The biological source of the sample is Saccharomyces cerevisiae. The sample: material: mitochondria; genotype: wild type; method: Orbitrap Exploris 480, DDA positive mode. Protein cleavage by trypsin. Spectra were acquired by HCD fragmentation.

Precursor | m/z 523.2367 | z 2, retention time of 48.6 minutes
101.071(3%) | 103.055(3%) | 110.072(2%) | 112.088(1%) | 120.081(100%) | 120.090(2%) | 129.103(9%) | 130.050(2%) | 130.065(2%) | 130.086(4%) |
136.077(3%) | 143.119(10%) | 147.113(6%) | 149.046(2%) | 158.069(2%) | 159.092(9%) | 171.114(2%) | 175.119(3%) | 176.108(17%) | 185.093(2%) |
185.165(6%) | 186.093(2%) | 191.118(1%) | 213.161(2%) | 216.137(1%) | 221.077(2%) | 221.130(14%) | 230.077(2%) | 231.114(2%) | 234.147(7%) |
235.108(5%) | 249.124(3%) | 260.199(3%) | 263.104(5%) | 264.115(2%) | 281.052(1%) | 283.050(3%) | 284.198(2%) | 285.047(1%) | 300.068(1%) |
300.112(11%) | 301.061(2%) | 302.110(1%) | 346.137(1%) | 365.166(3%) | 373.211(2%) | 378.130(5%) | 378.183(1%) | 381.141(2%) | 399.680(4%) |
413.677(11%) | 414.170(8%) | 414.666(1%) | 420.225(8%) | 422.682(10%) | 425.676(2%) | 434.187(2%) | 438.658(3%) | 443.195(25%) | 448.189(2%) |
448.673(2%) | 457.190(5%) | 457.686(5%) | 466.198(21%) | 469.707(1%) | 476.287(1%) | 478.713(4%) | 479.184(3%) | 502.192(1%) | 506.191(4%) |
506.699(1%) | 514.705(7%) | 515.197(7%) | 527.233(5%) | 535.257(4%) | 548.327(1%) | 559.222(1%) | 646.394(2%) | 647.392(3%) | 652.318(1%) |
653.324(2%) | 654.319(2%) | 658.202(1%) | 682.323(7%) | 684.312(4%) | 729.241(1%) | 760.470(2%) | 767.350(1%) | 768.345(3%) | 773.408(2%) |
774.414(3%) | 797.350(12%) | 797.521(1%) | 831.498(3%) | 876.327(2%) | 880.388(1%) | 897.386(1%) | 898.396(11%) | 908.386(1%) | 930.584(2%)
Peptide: FTDFDWSK, probability 0.99
Modifications: none | Formula: C50H64N10O15 | Calculated mass: 1044.4553 Da | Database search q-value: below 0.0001 | Protein match: Probable NADPH:adrenodoxin oxidoreductase, mitochondrial (ARH1, P48360) | Protein positions: 161-168 | Organism: Saccharomyces cerevisiae | Precursor neutral mass: 1044.459 Da | Stretches of unproven order: none
Labelled peaks: 120.081 imm F, 129.103 y1-H2O, 130.086 y1-NH3, 147.113 y1, 159.092 imm W, 216.137 y2-H2O, 221.130 a2, 231.114 b2-H2O, 234.147 y2, 249.124 b2, 346.137 b3-H2O, 378.130 internal DFD, 420.225 y3, 535.257 y4, 682.323 y5, 797.350 y6, 880.388 y7-H2O, 898.396 y7